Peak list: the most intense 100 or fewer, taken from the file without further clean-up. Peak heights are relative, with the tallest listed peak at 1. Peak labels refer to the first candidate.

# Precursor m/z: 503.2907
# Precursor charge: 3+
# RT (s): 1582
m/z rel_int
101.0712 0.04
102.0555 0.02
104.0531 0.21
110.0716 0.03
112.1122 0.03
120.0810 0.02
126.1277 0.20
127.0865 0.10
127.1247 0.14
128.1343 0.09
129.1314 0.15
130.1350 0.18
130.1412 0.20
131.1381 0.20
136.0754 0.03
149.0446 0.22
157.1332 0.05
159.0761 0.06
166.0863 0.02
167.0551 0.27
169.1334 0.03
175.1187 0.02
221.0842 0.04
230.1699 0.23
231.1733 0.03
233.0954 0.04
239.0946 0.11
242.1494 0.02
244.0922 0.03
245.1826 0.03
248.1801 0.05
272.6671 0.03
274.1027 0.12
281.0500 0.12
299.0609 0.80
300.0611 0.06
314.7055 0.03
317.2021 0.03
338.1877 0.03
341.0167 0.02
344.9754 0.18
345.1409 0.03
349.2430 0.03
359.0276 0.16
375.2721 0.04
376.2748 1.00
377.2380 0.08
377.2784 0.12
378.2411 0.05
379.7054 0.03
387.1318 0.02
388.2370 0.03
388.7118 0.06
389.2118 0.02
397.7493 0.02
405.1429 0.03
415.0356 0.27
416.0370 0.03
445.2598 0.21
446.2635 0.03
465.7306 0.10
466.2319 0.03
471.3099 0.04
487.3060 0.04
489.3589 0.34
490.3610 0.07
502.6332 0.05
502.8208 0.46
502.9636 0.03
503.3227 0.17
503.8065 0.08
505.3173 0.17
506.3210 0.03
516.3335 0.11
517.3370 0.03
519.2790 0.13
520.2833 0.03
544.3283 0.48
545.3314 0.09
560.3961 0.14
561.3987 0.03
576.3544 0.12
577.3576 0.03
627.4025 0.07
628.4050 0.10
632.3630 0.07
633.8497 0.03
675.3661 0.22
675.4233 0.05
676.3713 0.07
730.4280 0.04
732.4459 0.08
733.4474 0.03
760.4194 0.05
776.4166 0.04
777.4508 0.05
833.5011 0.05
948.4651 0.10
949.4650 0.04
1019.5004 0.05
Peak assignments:
- 376.2748: y1
- 489.3589: y2
- 245.1826: y2++
- 560.3961: y3
- 675.4233: y4
- 732.4459: y5
- 317.2021: b1
- 445.2598: b2
- 544.3283: b3
- 675.3661: b4
- 776.4166: b5
- 948.4651: b7
- 1019.5004: b8
- 516.3335: a3
- 244.0922: int(GN(deam)A)
- 274.1027: int(TGN(deam))
- 345.1409: int(TGN(deam)A)
- 405.1429: int(MTGN(deam))
- 101.0712: imm Q
- 104.0531: imm M
- 230.1699: intact tag
- 126.1277: reporter ion
- 127.1247: reporter ion
- 128.1343: reporter ion
- 129.1314: reporter ion
- 130.1350: reporter ion
- 130.1412: reporter ion
- 131.1381: reporter ion
- 231.1733: intact tag M+1
- 377.2784: y1 M+1
- 446.2635: b2 M+1
- 490.3610: y2 M+1
- 517.3370: a3 M+1
- 545.3314: b3 M+1
- 561.3987: y3 M+1
- 676.3713: b4 M+1
- 733.4474: y5 M+1
- 949.4650: b7 M+1
Possible peptides:
1. (tmt)-SQVMTGN(deam)AIK(tmt) | high
Calculated monoisotopic mass: 1506.8482 Da
Matched intensity: 50%

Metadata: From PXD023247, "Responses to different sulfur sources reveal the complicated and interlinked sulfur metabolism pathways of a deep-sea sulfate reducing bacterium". The sample originates from Oceanidesulfovibrio marinus. Digestion: trypsin. Instrument = Q Exactive Plus; fragmentation = HCD.